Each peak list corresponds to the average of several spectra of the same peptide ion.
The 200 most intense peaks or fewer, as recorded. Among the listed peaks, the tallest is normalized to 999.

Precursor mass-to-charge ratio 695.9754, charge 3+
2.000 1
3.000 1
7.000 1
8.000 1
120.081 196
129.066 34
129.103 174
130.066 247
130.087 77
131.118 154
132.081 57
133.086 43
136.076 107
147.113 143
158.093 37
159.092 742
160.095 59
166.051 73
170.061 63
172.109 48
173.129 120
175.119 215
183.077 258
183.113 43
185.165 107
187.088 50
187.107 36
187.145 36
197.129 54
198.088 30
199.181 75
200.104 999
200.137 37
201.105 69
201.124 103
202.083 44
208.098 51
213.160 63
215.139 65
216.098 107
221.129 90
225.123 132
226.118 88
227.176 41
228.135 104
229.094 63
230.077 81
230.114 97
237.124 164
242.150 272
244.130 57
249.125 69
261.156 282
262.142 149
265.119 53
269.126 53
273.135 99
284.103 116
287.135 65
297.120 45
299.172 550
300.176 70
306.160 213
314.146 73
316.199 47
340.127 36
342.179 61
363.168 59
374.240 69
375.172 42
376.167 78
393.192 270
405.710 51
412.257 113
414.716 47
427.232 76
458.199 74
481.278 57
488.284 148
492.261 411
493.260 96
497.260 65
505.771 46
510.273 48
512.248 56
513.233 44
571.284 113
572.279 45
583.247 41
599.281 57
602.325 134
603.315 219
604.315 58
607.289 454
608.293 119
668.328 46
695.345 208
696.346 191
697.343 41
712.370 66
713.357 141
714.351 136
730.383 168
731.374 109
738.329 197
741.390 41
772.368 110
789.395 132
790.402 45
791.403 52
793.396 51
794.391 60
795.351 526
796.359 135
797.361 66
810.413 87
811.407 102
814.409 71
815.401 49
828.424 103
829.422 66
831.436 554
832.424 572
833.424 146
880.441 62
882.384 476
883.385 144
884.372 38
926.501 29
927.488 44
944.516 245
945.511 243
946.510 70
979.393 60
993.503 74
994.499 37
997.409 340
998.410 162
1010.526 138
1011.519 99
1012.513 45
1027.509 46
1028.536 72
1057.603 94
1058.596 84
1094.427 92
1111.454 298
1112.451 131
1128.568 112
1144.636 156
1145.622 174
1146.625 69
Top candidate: LQGQTFNWNDSGMDVSMR
Estimated confidence: confident
Calculated mass: 2084.9044 Da
Bond coverage: 14 of 17
Marked peaks: imm F (120.081), y1-NH3 (158.093), imm W (159.092), imm W 13C (160.095), y1 (175.119), b2-NH3 (225.123), b2 (242.150), int(GQT-H2O) (269.126), int(GQT) (287.135), b3 (299.172), b3 13C (300.176), y2 (306.160), int(QGQ) (314.146), int(TFN) (363.168), y3-NH3 (376.167), y3 (393.192), b4 (427.232), y4 (492.261), y4 13C (493.260), b5-H2O (510.273), y5 (607.289), y5 13C (608.293), y6 (738.329), b7-NH3 (772.368), b7 (789.395), b7 13C (790.402), y7 (795.351), y7 13C (796.359), y7 13C2 (797.361), y8 (882.384), y8 13C (883.385), y9-H2O (979.393), y9 (997.409), y9 13C (998.410), y10-NH3 (1094.427), y10 (1111.454), y10 13C (1112.451)

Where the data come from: The specimen is from Escherichia coli. Fragmentation used: HCD.